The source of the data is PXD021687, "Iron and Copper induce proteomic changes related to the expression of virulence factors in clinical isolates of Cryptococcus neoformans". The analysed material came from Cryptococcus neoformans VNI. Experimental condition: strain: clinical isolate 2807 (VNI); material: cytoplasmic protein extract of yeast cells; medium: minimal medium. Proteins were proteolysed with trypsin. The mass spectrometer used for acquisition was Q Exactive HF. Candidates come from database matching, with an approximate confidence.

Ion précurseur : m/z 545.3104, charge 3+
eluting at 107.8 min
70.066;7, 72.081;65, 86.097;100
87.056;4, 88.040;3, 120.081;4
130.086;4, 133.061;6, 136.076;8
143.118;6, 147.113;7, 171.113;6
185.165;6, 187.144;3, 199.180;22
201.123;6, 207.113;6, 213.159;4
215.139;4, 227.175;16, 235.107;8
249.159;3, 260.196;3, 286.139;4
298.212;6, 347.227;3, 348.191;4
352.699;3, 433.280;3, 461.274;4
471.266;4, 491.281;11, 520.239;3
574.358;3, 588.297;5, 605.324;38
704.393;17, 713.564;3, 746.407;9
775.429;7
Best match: LLAYLGDLAVNGSSIK, very high, 99%
Monoisotopic mass: 1632.9087 Da; Precursor mass error: +0.4 ppm; Intensity explained: 89%; Backbone bonds with an ion: 12 of 15; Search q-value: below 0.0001; Source protein: Pyruvate carboxylase (CNAG_05907, J9VP17); Location: 517-532; Residues whose order the peaks leave open: G6-D7, G12-S13
Interpreted peaks:
72.081,immonium V
86.097,immonium L/I
87.056,immonium N
88.040,immonium D
130.086,y_1-NH3
136.076,immonium Y
143.118,int(LG-CO)
147.113,y_1
171.113,int(LG)
199.180,a_2
201.123,int(SI)
207.113,int(AY-CO)
227.175,b_2
235.107,int(AY)
260.196,y_2
286.139,int(LGD)
298.212,b_3
347.227,y_3
348.191,int(LAY)
352.699,y_7 2+
433.280,a_4
461.274,b_4
491.281,y_5
574.358,b_5
588.297,y_6-NH3
605.324,y_6
704.393,y_7
746.407,b_7
775.429,y_8